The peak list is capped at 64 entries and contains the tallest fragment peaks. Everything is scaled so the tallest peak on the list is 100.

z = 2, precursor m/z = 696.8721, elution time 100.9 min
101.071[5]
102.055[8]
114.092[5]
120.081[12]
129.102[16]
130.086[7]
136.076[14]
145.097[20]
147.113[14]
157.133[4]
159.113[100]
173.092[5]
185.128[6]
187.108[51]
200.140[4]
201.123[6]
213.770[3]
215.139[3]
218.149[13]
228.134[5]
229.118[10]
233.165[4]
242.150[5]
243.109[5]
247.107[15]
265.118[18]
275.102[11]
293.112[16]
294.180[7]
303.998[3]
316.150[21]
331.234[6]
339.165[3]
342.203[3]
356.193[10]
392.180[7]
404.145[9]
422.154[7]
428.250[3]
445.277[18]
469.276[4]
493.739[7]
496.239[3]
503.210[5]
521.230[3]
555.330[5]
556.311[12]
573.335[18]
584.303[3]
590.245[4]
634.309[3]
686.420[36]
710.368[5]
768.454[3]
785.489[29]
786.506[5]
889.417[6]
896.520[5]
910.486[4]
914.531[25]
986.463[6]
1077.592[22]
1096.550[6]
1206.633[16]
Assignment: SVEYEVLQNLAK
Posterior probability: 99%
Other possibilities: none
Mods: none | Elemental formula: C62H101N15O21 | Theoretical neutral mass: 1391.7296 Da | Error: +0.0 ppm | Protein match: UDP-4-amino-4,6-dideoxy-N-acetyl-beta-L-altrosamine transaminase (pseC, A0AAI8MNW5) | Location: 154-165 | Taxon: Helicobacter cinaedi | Stretches of unproven order: S1-V2
Fragment matches: imm. Q = 101.07, imm. E = 102.06, y1-H2O = 129.10, y1-NH3 = 130.09, imm. Y = 136.08, y1 = 147.11, LA-CO internal = 157.13, a2 = 159.11, LA internal = 185.13, b2 = 187.11, y2-H2O = 200.14, y2-NH3 = 201.12, y2 = 218.15, NL internal = 228.13, VE internal = 229.12, LQ internal = 242.15, QN internal = 243.11, EY-CO internal = 265.12, EY-H2O internal = 275.10, EY internal = 293.11, b3 = 316.15, y3 = 331.23, EVL internal = 342.20, LQN internal = 356.19, VEY internal = 392.18, EYE-H2O internal = 404.15, EYE internal = 422.15, y4-NH3 = 428.25, y4 = 445.28, LQNL internal = 469.28, y5-NH3 = 556.31, y5 = 573.34, b5-H2O = 590.25, y6 = 686.42, y7-NH3 = 768.45, y7 = 785.49, y8-H2O = 896.52, y8 = 914.53, y9 = 1077.59, y10 = 1206.63

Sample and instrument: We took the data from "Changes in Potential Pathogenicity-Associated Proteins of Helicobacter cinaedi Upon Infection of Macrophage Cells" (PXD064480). Material from Helicobacter cinaedi CCUG 18818 = ATCC BAA-847 was analysed. Experimental condition: strain: ATCC BAA-847. Enzymatic digestion was performed using trypsin. Source instrument: Q Exactive HF.